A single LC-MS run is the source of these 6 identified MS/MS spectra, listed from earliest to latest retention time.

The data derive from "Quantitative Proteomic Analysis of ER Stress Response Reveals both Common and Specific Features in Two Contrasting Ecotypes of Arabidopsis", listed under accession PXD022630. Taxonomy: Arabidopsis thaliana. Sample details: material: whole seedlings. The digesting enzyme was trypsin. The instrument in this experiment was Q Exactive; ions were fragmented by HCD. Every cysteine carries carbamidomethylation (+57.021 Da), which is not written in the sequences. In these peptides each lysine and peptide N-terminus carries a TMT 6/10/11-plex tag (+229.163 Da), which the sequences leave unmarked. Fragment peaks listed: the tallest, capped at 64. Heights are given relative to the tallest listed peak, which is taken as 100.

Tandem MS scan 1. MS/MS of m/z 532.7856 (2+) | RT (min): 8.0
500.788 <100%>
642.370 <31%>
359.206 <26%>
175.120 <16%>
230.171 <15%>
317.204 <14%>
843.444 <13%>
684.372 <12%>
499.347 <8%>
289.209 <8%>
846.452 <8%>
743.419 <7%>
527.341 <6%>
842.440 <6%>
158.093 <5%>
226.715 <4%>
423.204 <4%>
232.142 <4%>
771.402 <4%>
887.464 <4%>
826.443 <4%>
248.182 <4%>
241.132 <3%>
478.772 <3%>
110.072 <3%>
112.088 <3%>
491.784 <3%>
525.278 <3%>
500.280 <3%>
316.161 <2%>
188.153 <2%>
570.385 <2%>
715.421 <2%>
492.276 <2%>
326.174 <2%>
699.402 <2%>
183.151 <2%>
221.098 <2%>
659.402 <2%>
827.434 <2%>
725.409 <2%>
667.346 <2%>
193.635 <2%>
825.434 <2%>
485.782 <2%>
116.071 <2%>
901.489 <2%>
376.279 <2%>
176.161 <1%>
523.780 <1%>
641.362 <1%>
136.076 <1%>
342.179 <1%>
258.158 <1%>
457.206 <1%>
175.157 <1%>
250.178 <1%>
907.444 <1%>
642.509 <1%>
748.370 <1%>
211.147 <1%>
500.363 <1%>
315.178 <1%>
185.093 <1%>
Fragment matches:
175.120  y(1)
423.204  y(3)
748.370  y(6)
317.204  b(1)
527.341  b(3)
642.370  b(4)
743.419  b(5)
158.093  y(1)-NH3
258.158  y(2)-CH4SO
359.206  y(3)-CH4SO
684.372  y(6)-CH4SO
725.409  b(5)-H2O
289.209  a(1)
499.347  a(3)
715.421  a(5)
500.788  prec-CH4SO++
523.780  prec-H2O++
326.174  int. PID
112.088  imm(R-NH3)
230.171  intact tag
Best match: SPIDTM[Oxidation]R
Reliability: 90%
Other possibilities: none

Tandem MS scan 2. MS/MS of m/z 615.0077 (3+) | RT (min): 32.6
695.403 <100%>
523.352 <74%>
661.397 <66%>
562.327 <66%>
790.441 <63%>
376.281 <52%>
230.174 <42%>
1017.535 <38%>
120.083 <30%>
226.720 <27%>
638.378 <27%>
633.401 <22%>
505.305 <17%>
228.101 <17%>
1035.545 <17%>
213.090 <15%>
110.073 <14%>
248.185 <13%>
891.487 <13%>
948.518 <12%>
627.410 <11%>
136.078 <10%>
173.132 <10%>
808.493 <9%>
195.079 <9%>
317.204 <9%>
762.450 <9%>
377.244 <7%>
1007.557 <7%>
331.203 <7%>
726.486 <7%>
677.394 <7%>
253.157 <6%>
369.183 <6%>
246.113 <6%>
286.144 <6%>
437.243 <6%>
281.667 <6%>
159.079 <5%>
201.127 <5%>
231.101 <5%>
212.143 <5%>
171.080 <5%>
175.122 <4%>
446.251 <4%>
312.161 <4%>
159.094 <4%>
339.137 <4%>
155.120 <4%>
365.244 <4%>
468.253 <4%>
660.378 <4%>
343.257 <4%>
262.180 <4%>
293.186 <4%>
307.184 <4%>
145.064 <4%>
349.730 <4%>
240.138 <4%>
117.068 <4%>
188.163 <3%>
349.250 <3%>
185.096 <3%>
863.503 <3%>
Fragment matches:
376.281  y(1)
523.352  y(2)
262.180  y(2)++
638.378  y(3)
695.403  y(4)
808.493  y(5)
377.244  b(1)
505.305  b(2)
562.327  b(3)
661.397  b(4)
790.441  b(5)
891.487  b(6)
948.518  b(7)
1035.545  b(8)
677.394  y(4)-H2O
1017.535  b(8)-H2O
349.250  a(1)
633.401  a(4)
762.450  a(5)
863.503  a(6)
1007.557  a(8)
117.068  int. GS-CO
145.064  int. GS
159.079  int. TG
173.132  int. SL-CO
201.127  int. SL
213.090  int. ET-H2O
228.101  int. TGS-H2O
231.101  int. ET
246.113  int. TGS
286.144  int. GVE
120.083  imm(F)
230.174  intact tag
Best match: FQGVETGSLGDFK
Reliability: 99%
Other possibilities: none

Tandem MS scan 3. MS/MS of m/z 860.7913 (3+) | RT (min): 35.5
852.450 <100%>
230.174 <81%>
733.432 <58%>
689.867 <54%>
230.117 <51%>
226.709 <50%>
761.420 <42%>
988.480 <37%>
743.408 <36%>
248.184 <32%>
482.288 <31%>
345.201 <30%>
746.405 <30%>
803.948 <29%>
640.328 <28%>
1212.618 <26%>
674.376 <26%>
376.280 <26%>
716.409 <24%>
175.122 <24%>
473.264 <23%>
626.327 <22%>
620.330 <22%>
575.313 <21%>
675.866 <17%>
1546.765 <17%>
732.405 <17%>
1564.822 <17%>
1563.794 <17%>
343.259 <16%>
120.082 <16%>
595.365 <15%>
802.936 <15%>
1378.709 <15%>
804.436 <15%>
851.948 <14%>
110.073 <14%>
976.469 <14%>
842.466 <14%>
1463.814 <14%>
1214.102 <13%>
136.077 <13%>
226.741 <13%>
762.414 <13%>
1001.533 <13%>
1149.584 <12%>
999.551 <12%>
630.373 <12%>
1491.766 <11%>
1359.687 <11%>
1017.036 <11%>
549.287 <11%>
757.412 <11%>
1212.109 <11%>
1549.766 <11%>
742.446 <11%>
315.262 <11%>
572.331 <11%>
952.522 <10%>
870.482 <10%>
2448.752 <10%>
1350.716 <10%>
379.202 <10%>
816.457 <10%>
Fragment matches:
175.122  y(1)
976.469  y(8)
343.259  b(1)
630.373  b(4)
1001.533  b(7)
802.936  b(10)++
852.450  b(11)++
952.522  b(13)++
1017.036  b(14)++
315.262  a(1)
230.174  intact tag
Best match: LTGEIEEMKDVEAEMNQR
Reliability: 90%
Other possibilities: none

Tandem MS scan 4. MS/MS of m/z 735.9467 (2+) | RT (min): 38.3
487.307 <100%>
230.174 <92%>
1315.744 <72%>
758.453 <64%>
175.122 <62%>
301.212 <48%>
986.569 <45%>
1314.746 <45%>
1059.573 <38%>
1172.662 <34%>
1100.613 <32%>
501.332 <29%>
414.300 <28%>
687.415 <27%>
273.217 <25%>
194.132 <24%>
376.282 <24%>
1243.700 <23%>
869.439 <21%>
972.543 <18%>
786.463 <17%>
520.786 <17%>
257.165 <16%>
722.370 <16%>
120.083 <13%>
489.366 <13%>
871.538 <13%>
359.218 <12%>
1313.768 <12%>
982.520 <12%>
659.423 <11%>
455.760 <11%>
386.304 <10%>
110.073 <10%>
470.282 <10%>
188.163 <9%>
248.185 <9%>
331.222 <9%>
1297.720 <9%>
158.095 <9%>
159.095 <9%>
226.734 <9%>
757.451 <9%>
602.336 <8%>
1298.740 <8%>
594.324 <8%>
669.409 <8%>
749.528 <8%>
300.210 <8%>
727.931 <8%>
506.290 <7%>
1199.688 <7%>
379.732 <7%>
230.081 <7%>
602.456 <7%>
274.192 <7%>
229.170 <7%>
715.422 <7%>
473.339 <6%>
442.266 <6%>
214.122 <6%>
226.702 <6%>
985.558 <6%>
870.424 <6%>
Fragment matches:
376.282  y(1)
489.366  y(2)
602.456  y(3)
749.528  y(4)
359.218  b(1)
506.290  b(2)
722.370  b(4)
869.439  b(5)
982.520  b(6)
331.222  a(1)
120.083  imm(F)
230.174  intact tag
Best match: EFSEFILK
Reliability: 90%
Other possibilities: none
Looks chimeric with: ALSWAIDNVVR, 2+, precursor 736.94. Ions: y(1) 175.122, y(2) 274.192, b(2) 414.300, y(4) 487.307, b(3) 501.332, y(5) 602.336, b(4) 687.415, y(6) 715.422, b(5) 758.453, y(7) 786.463, b(6) 871.538, y(8) 972.543, b(7) 986.569, y(9) 1059.573, b(8) 1100.613, y(10) 1172.662, b(9) 1199.688, b(10) 1298.740

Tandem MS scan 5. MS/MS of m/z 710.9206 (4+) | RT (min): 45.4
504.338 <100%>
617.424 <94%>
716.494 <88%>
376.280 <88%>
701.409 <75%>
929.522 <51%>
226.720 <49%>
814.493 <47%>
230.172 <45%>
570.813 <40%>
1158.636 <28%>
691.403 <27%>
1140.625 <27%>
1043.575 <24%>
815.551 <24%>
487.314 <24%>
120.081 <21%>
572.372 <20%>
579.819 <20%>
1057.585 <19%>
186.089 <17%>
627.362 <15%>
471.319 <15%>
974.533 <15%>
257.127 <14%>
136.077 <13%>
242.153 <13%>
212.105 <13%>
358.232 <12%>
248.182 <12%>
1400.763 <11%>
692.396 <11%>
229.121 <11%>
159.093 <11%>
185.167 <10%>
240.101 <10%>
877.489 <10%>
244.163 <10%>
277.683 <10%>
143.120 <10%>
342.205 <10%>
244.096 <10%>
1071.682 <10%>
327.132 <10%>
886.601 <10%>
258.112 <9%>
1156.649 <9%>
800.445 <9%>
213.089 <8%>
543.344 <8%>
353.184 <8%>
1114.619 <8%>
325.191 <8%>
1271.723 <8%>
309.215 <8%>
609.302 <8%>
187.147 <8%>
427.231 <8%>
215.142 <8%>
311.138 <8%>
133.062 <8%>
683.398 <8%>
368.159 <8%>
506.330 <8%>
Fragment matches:
376.280  y(1)
504.338  y(2)
617.424  y(3)
309.215  y(3)++
716.494  y(4)
886.601  y(6)
1071.682  y(8)
358.232  b(1)
471.319  b(2)
572.372  b(3)
701.409  b(4)
814.493  b(5)
929.522  b(6)
1057.585  b(7)
1158.636  b(8)
1271.723  b(9)
1400.763  b(10)
487.314  y(2)-NH3
244.163  y(2)-NH3++
683.398  b(4)-H2O
1140.625  b(8)-H2O
186.089  int. AN
187.147  int. LT-CO
215.142  int. LT
229.121  int. LD
240.101  int. EQ-H2O
242.153  int. IQ
244.096  int. DQ
257.127  int. QAG
258.112  int. EQ
230.172  intact tag
Best match: QLTELDQTIEQAGIANAVVIQK
Reliability: 99%
Other possibilities: none

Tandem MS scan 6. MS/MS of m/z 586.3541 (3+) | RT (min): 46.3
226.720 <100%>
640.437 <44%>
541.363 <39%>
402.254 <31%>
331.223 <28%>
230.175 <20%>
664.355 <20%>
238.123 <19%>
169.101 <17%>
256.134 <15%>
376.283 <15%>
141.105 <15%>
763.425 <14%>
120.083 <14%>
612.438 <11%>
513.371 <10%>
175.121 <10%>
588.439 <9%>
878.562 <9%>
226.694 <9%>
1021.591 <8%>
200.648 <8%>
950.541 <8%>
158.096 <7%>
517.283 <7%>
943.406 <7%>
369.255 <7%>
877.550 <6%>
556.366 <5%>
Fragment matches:
175.121  y(1)
402.254  y(4)
517.283  y(5)
664.355  y(6)
763.425  y(7)
331.223  b(1)
541.363  b(3)
640.437  b(4)
158.096  y(1)-NH3
877.550  b(7)-H2O
513.371  a(3)
612.438  a(4)
141.105  int. PA-CO
169.101  int. PA
238.123  int. PAS-H2O
256.134  int. PAS
120.083  imm(F)
230.175  intact tag
Best match: TPLVPASVVFDLGGR
Reliability: 99%
Other possibilities: none